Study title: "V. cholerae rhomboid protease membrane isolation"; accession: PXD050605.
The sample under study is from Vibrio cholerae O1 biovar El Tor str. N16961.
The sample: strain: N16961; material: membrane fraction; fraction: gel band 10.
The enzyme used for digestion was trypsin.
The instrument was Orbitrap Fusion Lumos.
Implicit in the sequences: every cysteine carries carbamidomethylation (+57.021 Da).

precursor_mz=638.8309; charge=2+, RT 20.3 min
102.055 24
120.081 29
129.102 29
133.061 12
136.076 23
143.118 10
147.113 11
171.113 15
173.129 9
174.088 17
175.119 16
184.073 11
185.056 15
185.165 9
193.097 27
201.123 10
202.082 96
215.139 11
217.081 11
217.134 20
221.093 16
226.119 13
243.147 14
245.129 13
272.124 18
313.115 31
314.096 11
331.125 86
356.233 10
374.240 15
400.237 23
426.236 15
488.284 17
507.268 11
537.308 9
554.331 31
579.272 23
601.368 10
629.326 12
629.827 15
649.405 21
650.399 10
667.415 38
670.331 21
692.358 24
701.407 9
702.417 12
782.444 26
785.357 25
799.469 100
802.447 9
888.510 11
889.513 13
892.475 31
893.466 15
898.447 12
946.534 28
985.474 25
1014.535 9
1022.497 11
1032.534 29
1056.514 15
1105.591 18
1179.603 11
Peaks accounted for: {"133.061": "y1 +N", "374.240": "y3 +KL", "488.284": "y4 +N", "601.368": "y5 +L", "702.417": "y6 +T", "799.469": "y7 +P", "400.237": "y7++", "946.534": "y8 +F", "202.082": "b2 +NS", "331.125": "b3 +E", "356.233": "y3-H2O", "782.444": "y7-NH3", "184.073": "b2-H2O", "185.056": "b2-NH3", "313.115": "b3-H2O", "314.096": "b3-NH3", "174.088": "a2", "629.827": "p-H2O++", "215.139": "internal TL", "217.081": "internal SE", "217.134": "internal FP-CO", "243.147": "internal NK", "245.129": "internal FP", "426.236": "internal PTLN", "554.331": "internal PTLNK", "667.415": "internal PTLNKL", "102.055": "imm E", "120.081": "imm F"}
Call: NSEFPTLNKLN
Confidence: 99%
Close rivals: nothing close
Elemental formula: C56H89N15O19 | Mass error: +1.0 ppm | Share of listed intensity explained: 56% | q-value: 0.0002 | Species: Vibrio cholerae | Neutral mass: 1275.647 Da | Order not shown by the fragments: N1-S2, K9-L10
Another precursor seems to contribute: GYASLDYGFQR [z=2] - y1 175.119, b2 221.093, y4 507.268, y5 670.331, y6 785.357, y7 898.447, y8 985.474, y9 1056.514